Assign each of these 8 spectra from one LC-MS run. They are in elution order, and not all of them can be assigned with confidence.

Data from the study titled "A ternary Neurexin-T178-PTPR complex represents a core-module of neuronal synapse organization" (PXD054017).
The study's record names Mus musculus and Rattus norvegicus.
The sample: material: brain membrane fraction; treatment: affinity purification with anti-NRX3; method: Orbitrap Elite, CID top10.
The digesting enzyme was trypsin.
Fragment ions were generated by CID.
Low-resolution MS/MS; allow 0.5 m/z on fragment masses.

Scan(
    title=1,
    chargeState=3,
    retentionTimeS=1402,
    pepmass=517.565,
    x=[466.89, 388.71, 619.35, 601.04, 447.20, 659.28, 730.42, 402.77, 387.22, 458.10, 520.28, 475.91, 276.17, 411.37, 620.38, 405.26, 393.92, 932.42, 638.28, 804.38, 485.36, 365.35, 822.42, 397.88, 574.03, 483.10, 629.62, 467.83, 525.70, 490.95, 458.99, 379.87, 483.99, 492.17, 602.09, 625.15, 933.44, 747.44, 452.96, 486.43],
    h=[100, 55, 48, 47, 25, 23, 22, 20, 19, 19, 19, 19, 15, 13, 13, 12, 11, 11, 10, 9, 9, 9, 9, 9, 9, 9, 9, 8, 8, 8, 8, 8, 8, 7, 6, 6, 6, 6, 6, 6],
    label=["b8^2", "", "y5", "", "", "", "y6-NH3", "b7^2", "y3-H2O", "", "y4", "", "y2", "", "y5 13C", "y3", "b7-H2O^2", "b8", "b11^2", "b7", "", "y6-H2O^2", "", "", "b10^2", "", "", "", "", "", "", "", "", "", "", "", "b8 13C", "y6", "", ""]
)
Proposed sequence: NRDE(-h2o)GSYQVDETR (prob. 0.30) or NRD(-h2o)EGSYQVDETR (prob. 0.25) or NRDEGS(-h2o)YQVDETR (prob. 0.15)
These differ only in where the modification sits.

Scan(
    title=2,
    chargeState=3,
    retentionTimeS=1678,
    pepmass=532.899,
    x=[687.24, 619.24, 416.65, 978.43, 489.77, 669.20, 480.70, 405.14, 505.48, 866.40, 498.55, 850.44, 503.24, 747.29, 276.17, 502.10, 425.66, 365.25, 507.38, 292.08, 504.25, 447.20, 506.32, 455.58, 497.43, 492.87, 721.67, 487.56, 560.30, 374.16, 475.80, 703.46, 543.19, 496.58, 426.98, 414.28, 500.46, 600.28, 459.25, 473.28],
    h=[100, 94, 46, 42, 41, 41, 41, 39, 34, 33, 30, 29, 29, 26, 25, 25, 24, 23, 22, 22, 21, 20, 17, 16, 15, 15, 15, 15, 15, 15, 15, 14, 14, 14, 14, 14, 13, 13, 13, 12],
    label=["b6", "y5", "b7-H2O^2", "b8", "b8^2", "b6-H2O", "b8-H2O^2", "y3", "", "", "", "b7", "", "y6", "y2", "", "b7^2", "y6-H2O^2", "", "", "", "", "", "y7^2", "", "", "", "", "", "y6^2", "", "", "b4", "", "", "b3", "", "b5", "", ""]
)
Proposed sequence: (fo)-NRDEGSYQVDETR (prob. 0.85)

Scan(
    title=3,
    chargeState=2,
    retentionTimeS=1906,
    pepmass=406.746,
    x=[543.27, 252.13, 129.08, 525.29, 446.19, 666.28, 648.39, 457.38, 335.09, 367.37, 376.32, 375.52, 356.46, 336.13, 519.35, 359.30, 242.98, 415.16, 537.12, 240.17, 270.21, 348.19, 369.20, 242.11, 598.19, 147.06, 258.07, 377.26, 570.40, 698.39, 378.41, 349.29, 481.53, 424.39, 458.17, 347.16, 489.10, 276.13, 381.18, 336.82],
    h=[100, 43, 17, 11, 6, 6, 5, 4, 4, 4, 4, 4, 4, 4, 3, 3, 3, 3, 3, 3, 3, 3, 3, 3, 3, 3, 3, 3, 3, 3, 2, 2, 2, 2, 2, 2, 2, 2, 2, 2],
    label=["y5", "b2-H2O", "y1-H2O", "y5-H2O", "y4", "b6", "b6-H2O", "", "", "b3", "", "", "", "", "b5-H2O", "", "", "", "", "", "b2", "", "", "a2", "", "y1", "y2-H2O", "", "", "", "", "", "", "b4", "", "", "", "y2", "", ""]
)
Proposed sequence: (fo)-LKPGLEK (prob. 0.85)

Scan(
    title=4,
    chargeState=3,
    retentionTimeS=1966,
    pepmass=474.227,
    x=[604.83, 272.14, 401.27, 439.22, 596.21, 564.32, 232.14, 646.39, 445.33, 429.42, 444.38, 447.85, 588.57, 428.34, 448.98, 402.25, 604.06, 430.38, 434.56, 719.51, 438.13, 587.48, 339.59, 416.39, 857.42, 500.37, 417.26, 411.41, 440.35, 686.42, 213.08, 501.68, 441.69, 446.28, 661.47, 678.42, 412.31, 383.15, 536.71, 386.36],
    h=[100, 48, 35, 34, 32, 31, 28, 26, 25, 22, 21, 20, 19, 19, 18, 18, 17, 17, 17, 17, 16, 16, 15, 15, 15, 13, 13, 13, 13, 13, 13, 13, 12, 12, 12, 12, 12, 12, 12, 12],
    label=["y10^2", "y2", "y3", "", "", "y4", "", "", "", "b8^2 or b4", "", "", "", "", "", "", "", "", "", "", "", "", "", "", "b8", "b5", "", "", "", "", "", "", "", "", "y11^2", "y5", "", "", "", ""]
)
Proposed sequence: VITN(deam)ANENYEPR (prob. 0.65) or VITNAN(deam)ENYEPR (prob. 0.25)
These differ only in where the modification sits.

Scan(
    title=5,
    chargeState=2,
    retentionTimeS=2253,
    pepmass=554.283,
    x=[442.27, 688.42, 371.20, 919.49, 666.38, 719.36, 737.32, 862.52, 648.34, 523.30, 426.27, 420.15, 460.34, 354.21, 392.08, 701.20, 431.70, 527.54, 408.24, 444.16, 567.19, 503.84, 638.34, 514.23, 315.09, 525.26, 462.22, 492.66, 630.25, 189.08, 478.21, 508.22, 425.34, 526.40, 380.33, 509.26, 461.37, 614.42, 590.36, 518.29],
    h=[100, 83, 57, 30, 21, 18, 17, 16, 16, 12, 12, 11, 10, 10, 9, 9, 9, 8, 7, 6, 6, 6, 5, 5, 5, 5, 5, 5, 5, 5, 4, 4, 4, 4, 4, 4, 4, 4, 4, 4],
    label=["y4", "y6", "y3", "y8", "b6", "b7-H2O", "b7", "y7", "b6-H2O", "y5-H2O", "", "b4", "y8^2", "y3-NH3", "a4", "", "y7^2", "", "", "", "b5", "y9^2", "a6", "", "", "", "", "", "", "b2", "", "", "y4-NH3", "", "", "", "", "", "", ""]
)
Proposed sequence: TSGC(pam)FVAPVR (prob. 0.90)

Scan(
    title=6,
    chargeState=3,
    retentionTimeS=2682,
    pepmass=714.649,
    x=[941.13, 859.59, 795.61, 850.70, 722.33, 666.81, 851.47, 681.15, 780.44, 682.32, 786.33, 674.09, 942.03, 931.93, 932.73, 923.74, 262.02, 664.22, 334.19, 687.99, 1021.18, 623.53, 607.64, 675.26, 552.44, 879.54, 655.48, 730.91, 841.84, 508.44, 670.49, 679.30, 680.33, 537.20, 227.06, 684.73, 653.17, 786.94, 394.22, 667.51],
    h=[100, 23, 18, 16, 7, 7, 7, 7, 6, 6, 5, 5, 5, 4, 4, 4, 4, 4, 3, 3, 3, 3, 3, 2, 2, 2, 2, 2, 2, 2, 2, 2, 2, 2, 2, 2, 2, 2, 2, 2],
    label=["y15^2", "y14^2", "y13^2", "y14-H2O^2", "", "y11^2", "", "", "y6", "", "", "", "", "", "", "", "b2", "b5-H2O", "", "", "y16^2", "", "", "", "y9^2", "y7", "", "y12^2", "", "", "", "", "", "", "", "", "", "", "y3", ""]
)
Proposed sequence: TC(cam)YQEQTQSHVSWLC(cam)SK (prob. 0.99)

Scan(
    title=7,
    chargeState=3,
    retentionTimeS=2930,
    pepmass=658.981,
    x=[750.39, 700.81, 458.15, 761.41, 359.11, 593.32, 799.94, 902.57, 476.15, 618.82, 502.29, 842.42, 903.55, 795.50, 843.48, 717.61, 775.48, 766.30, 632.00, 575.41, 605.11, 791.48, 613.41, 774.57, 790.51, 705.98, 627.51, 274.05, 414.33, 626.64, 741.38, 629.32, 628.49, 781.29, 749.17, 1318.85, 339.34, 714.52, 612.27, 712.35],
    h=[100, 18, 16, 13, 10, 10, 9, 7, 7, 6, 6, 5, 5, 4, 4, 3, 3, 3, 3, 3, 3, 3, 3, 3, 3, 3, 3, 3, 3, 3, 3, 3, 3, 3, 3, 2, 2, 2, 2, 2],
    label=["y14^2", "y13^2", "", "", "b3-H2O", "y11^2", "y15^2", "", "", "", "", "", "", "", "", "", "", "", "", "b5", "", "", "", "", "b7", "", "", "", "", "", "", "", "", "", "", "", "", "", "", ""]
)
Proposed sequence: (fo)-FNSVVTNPQGHYNPSTGK (prob. 0.35)

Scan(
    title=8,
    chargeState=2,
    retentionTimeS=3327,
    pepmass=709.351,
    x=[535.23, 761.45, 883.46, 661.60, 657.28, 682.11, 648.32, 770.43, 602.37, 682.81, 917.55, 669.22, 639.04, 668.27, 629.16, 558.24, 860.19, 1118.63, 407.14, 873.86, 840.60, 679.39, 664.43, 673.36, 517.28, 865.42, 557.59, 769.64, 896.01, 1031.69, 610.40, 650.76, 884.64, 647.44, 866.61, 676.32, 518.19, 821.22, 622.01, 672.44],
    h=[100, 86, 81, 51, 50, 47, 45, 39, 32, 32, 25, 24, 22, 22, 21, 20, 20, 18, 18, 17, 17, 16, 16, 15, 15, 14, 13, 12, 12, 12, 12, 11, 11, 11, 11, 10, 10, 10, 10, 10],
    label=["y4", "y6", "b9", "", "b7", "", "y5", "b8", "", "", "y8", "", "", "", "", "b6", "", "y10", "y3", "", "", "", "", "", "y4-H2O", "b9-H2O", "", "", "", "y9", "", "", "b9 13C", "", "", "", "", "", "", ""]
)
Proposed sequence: (fo)-EAASNGVLIQMEK (prob. 0.85)